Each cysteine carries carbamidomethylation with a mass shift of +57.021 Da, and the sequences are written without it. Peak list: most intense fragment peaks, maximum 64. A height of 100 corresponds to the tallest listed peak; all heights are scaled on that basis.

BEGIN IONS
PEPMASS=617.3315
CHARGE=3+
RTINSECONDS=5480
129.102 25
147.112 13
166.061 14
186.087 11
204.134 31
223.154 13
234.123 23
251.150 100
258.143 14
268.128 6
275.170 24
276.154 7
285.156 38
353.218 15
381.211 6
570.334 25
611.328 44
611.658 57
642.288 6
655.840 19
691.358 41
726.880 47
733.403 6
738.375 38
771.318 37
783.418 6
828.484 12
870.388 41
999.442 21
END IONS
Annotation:
y1+ +K	147.112
y2+ +G	204.134
y3+ +A	275.170
y9+	828.484
y14++	655.840
y15++ +A	691.358
y16++ +A	726.880
y17++ +I	783.418
b2+ +QG	186.087
b3+ +V	285.156
y1-H2O+	129.102
y3-NH3+	258.143
b3-NH3+	268.128
b4-NH3+	381.211
precursor-H2O+++	611.328
precursor-NH3+++	611.658
Possible peptides:
1) QGVIAASSGNHGQALALAGK - 0.90
Mods: none
Formula: C78H132N26O26
Source protein: Threonine ammonia-lyase / dehydratase (PP_3191, Q88I11)
Residues: 102-121
Taxon: Pseudomonas putida
Order not shown by the fragments: Q1-G2, S7-H11, G12-L17

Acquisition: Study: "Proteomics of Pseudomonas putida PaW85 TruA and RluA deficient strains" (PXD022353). Source species: Pseudomonas putida KT2440. Conditions of this sample: strain: PaW85 (KT2440 isogenic); material: whole cells; genotype: rluA deletion; medium: M9 glucose + casamino acids; time: mid-log phase. The peptides come from proteins digested with trypsin. Source instrument: LTQ Orbitrap XL.